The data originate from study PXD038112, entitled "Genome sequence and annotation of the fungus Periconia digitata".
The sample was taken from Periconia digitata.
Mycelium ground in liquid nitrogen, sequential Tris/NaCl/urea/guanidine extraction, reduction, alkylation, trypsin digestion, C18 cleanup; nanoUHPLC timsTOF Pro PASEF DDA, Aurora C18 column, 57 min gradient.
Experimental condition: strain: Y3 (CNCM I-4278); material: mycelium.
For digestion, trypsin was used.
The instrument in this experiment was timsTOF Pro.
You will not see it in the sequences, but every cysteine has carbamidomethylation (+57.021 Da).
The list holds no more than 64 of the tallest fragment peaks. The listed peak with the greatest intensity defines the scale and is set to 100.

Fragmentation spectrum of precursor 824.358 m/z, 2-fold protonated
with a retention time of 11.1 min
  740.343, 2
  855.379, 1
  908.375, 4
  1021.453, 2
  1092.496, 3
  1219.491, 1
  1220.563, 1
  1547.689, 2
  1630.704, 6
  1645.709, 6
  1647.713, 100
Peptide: PNESQAIDTNECAAK
Confidence: 90%
Lower-ranked matches: none
Monoisotopic mass: 1646.7206 Da; Backbone bonds with an ion: 5 of 14; Organism: Periconia digitata; Precursor neutral mass: 1646.701 Da; Order taken from the database: P1-S4, T9-K15
Peak labels:
  908.375 y8
  1021.453 y9
  1092.496 y10
  1220.563 y11
  740.343 b7
  855.379 b8
  1647.713 precursor